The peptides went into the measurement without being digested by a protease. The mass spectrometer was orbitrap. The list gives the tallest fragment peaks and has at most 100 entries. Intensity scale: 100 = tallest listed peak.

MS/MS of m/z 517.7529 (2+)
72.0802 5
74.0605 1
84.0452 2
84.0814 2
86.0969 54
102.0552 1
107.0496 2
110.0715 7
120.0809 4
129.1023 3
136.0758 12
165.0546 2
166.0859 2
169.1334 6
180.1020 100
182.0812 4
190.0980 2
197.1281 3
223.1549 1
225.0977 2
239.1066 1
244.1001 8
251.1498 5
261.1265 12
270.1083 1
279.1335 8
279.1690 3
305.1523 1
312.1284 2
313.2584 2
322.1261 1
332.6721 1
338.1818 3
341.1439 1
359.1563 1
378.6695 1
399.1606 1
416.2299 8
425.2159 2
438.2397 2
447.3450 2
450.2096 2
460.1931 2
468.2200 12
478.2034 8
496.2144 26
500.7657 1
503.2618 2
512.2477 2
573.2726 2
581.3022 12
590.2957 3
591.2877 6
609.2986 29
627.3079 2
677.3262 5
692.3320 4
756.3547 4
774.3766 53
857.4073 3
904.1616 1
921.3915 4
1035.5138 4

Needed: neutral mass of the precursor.
1033.491 Da, i.e. (m/z − 1.00728) × 2.

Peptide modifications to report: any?
Yes. What should be reported: oxidation on M2.

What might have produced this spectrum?
IM[Oxidation]PSSSHLF
ID confidence: near certain

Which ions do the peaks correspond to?
166.0859: y1, 279.1690: y2, 416.2299: y3, 503.2618: y4, 590.2957: y5, 677.3262: y6, 774.3766: y7, 261.1265: b2, 378.6695: b7(2+), 197.1281: b2-CH4SO, 692.3320: b7-CH4SO, 312.1284: internal SSH, 338.1818: internal SHL, 359.1563: internal PSSS, 399.1606: internal SSSH, 425.2159: internal SSHL, 496.2144: internal PSSSH, 609.2986: internal PSSSHL, 86.0969: immonium L/I, 110.0715: immonium H, 120.0809: immonium F

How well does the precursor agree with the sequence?
The calculated m/z is 517.7524, so the error is +0.9 ppm.

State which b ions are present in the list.
b2 and b7.